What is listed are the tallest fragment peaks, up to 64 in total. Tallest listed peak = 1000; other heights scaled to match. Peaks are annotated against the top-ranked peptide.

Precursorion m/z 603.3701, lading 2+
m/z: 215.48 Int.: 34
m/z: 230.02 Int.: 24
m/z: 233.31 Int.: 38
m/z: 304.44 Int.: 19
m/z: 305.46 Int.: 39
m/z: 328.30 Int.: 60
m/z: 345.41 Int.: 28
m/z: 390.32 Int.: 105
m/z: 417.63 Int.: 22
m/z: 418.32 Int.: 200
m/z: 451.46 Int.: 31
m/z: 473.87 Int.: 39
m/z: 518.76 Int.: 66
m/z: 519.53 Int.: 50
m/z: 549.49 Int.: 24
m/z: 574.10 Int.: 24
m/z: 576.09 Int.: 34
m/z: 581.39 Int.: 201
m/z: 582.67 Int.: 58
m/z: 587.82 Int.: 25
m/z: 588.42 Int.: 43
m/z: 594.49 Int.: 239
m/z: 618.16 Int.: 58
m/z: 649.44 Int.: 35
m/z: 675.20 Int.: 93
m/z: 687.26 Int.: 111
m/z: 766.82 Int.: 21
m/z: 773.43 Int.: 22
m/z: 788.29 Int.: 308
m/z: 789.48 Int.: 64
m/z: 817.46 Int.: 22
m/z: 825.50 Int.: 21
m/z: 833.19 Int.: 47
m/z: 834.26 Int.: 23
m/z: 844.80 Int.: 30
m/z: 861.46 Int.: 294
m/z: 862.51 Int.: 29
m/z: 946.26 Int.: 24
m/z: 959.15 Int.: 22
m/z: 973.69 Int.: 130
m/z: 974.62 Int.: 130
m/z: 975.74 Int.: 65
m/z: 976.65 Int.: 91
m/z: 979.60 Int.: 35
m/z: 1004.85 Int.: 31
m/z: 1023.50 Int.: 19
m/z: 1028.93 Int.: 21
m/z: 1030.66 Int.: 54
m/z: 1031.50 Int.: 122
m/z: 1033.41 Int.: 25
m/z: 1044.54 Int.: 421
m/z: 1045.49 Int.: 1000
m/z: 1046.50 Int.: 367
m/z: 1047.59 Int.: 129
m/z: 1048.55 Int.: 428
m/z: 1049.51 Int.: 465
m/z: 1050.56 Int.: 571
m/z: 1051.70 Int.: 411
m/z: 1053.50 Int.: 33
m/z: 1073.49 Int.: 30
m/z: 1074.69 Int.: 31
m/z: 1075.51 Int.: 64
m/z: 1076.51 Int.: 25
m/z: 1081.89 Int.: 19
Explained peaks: 687.26 [y6]; 788.29 [y7 +T]; 418.32 [b1 +(+304.21)-L]; 618.16 [b3 +TV]; 675.20 [b4 +G]; 861.46 [b5 +W]; 974.62 [b6 +L]; 1031.50 [b7 +G]; 390.32 [a1]; 594.49 [precursor-H2O++]; 789.48 [y7 M+1]; 862.51 [b5 M+1]; 975.74 [b6 M+1]
Proposed peptides: {"(+304.21)-LTVGWLGR": "99%"}
PTMs: a TMTpro tag on the N-terminus
Calculated monoisotopic mass: 1204.7253 Da
Protein match: Histidine ammonia-lyase (Hal, P35492)
Residues: 22-29

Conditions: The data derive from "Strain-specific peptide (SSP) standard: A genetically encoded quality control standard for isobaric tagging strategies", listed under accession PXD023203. Derived from Mus musculus. Sample conditions: material: liver; mixed channels: liver from 8 mouse strains (129S1/SvImJ, A/J, C57BL/6J, CAST/EiJ, NOD/ShiLtJ, NZO/HlLtJ, PWK/PhJ, WSB/EiJ). Proteins were subjected to digestion with trypsin. The instrument in this experiment was Orbitrap Eclipse; ions were fragmented by CID. The fragment scans are low resolution (about ±0.5 m/z).